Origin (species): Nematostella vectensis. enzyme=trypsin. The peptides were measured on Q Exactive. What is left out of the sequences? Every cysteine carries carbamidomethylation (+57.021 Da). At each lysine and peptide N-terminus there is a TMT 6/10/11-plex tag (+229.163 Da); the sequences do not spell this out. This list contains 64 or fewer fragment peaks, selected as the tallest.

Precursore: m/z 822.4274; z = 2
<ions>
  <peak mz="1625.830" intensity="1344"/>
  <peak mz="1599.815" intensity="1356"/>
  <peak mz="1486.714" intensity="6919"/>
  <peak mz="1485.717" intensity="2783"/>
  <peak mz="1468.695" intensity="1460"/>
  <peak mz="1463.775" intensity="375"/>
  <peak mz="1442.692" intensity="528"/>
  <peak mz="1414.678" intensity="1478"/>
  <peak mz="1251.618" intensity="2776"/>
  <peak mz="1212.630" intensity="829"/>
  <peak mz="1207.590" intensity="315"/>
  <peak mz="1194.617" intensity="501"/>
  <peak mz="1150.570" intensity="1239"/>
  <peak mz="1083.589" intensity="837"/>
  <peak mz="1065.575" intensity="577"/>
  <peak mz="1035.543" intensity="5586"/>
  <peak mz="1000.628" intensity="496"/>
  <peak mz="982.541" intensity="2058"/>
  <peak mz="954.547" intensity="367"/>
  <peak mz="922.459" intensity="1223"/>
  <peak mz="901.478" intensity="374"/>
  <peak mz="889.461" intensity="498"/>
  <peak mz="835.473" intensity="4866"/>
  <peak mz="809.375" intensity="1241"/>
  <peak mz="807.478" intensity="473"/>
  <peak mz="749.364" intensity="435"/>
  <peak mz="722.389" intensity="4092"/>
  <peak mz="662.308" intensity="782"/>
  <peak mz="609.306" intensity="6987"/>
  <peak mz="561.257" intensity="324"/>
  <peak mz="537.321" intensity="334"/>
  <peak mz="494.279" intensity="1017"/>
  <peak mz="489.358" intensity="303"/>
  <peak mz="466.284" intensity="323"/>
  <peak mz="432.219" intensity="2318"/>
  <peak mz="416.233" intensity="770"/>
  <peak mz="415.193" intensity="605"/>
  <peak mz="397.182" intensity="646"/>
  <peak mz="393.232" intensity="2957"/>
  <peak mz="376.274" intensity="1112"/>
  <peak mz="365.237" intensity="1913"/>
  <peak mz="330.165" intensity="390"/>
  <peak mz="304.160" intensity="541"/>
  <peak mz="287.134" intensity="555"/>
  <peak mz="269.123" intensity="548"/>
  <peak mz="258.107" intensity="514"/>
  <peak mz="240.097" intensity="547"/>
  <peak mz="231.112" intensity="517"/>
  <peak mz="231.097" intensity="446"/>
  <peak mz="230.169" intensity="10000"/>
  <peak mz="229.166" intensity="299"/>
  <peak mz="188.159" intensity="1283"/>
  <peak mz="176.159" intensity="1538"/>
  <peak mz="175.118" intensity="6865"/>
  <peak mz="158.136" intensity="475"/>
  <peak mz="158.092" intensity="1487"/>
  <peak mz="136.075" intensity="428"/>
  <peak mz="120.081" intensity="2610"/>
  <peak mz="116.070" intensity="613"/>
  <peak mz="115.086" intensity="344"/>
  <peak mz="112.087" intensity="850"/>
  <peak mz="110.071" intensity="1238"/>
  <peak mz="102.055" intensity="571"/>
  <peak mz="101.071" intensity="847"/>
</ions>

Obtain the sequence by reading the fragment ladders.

The neutral mass is 1642.840 Da for the 2+ precursor at m/z 822.4274.

y series, reading in from the C-terminus, initial value water plus a proton (19.018):
y1 175.118: +156.100 = R
y2 304.160: +129.042 = E
y3 432.219: +128.059 = Q
y4 561.257: +129.038 = E
y5 662.308: +101.051 = T
y6 809.375: +147.067 = F
y7 922.459: +113.084 = L/I
y8 1035.543: +113.084 = L/I
y9 1150.570: +115.027 = D
y10 1251.618: +101.048 = T
Taking the last y ion from MH+ leaves 392.23 = Y with the terminal +229.16

b series, N-terminal end first, starting from the mass of a proton (1.007):
b1 393.232: +392.225 = Y with the terminal +229.16
b2 494.279: +101.047 = T
b3 609.306: +115.027 = D
b4 722.389: +113.083 = L/I
b5 835.473: +113.084 = L/I
b6 982.541: +147.068 = F
b7 1083.589: +101.048 = T
b8 1212.630: +129.041 = E
Subtract the last b ion from the whole peptide (MH+, less water): 413.21 = a gap, left open

It matches YTDLLFTEQER, which is 1642.841 Da by calculation. The masses do not tell L from I, so that choice is not read from the ladders.

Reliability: confident, 99%
Matched peaks:
175.118 y1
304.160 y2
432.219 y3
561.257 y4
662.308 y5
809.375 y6
922.459 y7
1035.543 y8
1150.570 y9
1251.618 y10
393.232 b1
494.279 b2
609.306 b3
722.389 b4
835.473 b5
982.541 b6
1083.589 b7
1212.630 b8
158.092 y1-NH3
287.134 y2-NH3
415.193 y3-NH3
1065.575 b7-H2O
1194.617 b8-H2O
365.237 a1
466.284 a2
807.478 a5
954.547 a6
231.097 int(TE)
240.097 int(EQ-H2O)
258.107 int(EQ)
330.165 int(TDL)
101.071 imm Q
102.055 imm E
112.087 imm R-NH3
120.081 imm F
136.075 imm Y
230.169 whole tag